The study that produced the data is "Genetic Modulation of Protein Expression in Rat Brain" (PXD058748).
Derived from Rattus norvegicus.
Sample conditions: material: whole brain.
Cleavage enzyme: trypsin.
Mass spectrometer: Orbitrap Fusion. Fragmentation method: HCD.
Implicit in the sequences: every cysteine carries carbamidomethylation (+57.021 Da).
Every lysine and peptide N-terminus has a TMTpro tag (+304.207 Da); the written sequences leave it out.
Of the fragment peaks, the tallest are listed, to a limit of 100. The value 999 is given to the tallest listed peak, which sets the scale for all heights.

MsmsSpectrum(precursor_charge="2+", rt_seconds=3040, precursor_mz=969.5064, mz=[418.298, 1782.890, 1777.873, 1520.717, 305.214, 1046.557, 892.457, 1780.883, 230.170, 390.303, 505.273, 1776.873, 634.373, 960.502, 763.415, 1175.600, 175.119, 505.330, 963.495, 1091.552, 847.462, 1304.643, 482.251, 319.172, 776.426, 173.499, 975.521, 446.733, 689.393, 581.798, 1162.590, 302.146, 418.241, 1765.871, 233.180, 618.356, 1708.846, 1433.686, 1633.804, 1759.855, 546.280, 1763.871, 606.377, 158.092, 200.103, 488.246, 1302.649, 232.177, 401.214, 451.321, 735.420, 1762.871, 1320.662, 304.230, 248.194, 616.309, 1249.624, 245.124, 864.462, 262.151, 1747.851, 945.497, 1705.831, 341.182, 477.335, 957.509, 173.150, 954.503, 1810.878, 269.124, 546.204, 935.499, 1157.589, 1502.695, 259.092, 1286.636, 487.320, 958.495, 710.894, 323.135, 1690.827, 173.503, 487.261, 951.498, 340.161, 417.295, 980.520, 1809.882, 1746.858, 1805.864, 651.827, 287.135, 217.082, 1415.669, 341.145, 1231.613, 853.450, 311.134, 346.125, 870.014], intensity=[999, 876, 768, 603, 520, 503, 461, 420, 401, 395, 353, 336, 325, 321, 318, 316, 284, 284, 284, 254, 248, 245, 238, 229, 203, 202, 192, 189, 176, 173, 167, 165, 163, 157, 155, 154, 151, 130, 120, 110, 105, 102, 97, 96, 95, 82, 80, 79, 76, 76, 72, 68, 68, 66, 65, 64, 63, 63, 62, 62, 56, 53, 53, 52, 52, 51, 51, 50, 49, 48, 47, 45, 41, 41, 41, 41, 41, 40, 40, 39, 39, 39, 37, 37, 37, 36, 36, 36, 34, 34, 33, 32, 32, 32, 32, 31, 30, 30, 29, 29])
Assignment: LSEEEAQASAISVGSR (confident)
PTMs: only the fixed ones
Formula: C74[13C]7H137N21[15N]2O31
Calculated mass: 1937.0026 Da
Precursor error: -2.3 ppm
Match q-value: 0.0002
Observed mass: 1936.998 Da
Matched peaks:
- y1, 175.12
- y2, 262.15
- y3, 319.17
- y4, 418.24
- y5, 505.27
- y6, 618.36
- y7, 689.39
- y8, 776.43
- y9, 847.46
- y10, 975.52
- y11, 1046.56
- y12, 1175.60
- y13, 1304.64
- y14, 1433.69
- y15, 1520.72
- b1, 418.30
- b2, 505.33
- b3, 634.37
- b4, 763.42
- b5, 892.46
- b6, 963.50
- b7, 1091.55
- b8, 1162.59
- b9, 1249.62
- b10, 1320.66
- y1-NH3, 158.09
- y2-NH3, 245.12
- y3-NH3, 302.15
- y4-NH3, 401.21
- y5-H2O, 487.26
- y5-NH3, 488.25
- y10-H2O, 957.51
- y10-NH3, 958.50
- y12-H2O, 1157.59
- y13-H2O, 1286.64
- y14-H2O, 1415.67
- y15-H2O, 1502.70
- b2-H2O, 487.32
- b9-H2O, 1231.61
- b10-H2O, 1302.65
- b15-NH3, 1746.86
- a1, 390.30
- a2, 477.34
- a3, 606.38
- a4, 735.42
- a5, 864.46
- a6, 935.50
- prec-H2O++, 960.50
- internal AQ, 200.10
- internal SE, 217.08
- internal EE, 259.09
- internal QAS-H2O, 269.12
- internal QAS, 287.14
- internal SEE, 346.13
- whole tag, 305.21
- b15-NH3 M+1, 1747.85